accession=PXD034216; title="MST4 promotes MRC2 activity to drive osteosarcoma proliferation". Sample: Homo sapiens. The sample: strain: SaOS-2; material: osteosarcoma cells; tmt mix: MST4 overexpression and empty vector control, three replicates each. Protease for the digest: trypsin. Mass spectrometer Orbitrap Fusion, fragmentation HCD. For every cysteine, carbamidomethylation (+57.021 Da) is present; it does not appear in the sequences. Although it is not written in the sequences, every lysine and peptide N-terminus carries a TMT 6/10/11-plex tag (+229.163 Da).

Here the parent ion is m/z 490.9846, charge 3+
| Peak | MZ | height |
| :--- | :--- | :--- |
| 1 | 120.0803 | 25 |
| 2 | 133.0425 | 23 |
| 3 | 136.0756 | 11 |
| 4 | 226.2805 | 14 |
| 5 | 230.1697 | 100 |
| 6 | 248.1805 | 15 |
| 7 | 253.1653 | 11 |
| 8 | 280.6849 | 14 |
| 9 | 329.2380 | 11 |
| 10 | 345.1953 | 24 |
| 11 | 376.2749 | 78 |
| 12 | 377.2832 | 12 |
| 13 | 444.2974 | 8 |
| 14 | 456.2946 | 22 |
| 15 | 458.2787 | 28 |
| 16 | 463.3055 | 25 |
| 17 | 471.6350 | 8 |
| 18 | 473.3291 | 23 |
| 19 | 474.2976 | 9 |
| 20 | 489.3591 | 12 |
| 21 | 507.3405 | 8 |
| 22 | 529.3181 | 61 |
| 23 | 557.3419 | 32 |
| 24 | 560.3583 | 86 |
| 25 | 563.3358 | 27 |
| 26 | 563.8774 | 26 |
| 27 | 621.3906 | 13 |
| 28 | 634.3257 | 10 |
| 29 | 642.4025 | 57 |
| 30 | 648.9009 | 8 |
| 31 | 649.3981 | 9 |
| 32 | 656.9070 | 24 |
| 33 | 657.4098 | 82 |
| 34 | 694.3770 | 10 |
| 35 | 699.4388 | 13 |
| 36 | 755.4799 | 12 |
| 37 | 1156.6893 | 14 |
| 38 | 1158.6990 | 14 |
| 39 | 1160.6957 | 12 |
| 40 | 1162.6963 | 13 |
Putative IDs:
1. DLALLRPSK (prob. 0.99)
Modifications: only the fixed ones
Chemical formula: C61[13C]8H121N15[15N]2O17
Monoisotopic mass: 1469.9335 Da
Intensity explained: 55%
Bond coverage: 8 of 8
Species: Homo sapiens
Observed mass: 1469.932 Da
Stretches of unproven order: none
Interpreted peaks: 230.17 whole tag; 280.68 y3^2; 345.20 b1; 376.27 y1; 456.29 b6^2; 458.28 b2; 463.31 y2; 507.34 y7^2; 529.32 b3; 560.36 y3; 563.88 y8^2; 642.40 b4; 699.44 y4-NH3; 755.48 b5